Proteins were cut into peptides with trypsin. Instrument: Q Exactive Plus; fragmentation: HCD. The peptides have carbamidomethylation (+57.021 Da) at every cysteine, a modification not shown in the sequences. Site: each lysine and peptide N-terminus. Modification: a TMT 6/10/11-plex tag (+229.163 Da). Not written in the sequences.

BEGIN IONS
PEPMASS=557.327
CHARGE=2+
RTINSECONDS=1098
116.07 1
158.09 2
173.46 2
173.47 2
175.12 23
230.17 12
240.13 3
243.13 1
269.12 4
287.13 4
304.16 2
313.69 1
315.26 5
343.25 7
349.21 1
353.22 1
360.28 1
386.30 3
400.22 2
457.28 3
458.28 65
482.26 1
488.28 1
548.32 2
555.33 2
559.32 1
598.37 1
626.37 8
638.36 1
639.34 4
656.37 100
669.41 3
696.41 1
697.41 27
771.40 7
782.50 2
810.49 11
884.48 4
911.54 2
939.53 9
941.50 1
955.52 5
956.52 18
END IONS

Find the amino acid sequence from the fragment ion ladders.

Charge 2+ and m/z 557.327 put the neutral mass of the precursor at 1112.639 Da.

The y ladder begins at 19.018 (water plus a proton) and is read from the C-terminus:
y1 175.12: +156.10 = R
y2 304.16: +129.04 = E
y4 488.28: +184.12 = possibly A + L/I
y5 559.32: +71.04 = A
y6 656.37: +97.05 = P
y7 771.40: +115.03 = D
What remains between the final y ion and the whole peptide (MH+)? 342.25 = L/I with the terminal +229.16

b series, N-terminal end first, starting from the mass of a proton (1.007):
b1 343.25: +342.24 = L/I with the terminal +229.16
b2 458.28: +115.03 = D
b3 555.33: +97.05 = P
b4 626.37: +71.04 = A
b5 697.41: +71.04 = A
b6 810.49: +113.08 = L/I
b7 939.53: +129.04 = E
End of the b ladder to MH+ - H2O: 156.11 = R

Assigned peptide LDPAAIER, theoretical mass 1112.639 Da. These steps cannot tell L from I.

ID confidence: 99%
Fragment assignments:
  158.09 y_1-NH3
  175.12 y_1
  230.17 tag ion
  240.13 internal PAA
  243.13 internal IE
  287.13 y_2-NH3
  304.16 y_2
  315.26 a_1
  343.25 b_1
  353.22 internal PAAI
  400.22 y_3-NH3
  458.28 b_2
  482.26 internal PAAIE
  488.28 y_4
  548.32 prec-H2O^2+
  555.33 b_3
  559.32 y_5
  598.37 a_4
  626.37 b_4
  638.36 y_6-H2O
  639.34 y_6-NH3
  656.37 y_6
  669.41 a_5
  697.41 b_5
  771.40 y_7
  782.50 a_6
  810.49 b_6
  911.54 a_7
  939.53 b_7